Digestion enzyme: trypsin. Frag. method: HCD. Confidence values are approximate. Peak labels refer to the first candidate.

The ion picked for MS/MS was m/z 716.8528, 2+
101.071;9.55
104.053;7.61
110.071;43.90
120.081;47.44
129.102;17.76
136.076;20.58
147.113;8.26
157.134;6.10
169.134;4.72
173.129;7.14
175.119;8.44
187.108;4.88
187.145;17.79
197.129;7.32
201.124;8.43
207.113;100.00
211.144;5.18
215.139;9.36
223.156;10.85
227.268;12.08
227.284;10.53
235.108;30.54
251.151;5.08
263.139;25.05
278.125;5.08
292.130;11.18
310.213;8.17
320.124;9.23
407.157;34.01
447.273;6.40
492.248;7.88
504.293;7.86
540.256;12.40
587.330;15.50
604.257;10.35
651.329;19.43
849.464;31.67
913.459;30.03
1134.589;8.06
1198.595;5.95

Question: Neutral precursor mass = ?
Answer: The m/z less the proton mass (1.00728), all multiplied by 2, is 1431.691 Da.

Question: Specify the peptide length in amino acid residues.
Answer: A total of 13 residues.

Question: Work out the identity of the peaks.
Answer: y2 +PF = 263.139; y5 +HGM[+15.9949] = 604.257; y8 +PLV = 913.459; y11 +GDI = 1198.595; b2 +SF = 235.108; b3 +G = 292.130; b4 +D = 407.157; y5-CH4SO = 540.256; y8-CH4SO = 849.464; y11-CH4SO = 1134.589; a2 = 207.113; int IP = 211.144; int PLV = 310.213; int FGD = 320.124; int PLVH = 447.273; int PLVHG = 504.293; int PLVHGM[+15.9949] = 651.329; M immonium = 104.053; H immonium = 110.071; F immonium = 120.081

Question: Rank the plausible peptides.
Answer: SFGDIPLVHGM[+15.9949]PF
Estimated probability: 98%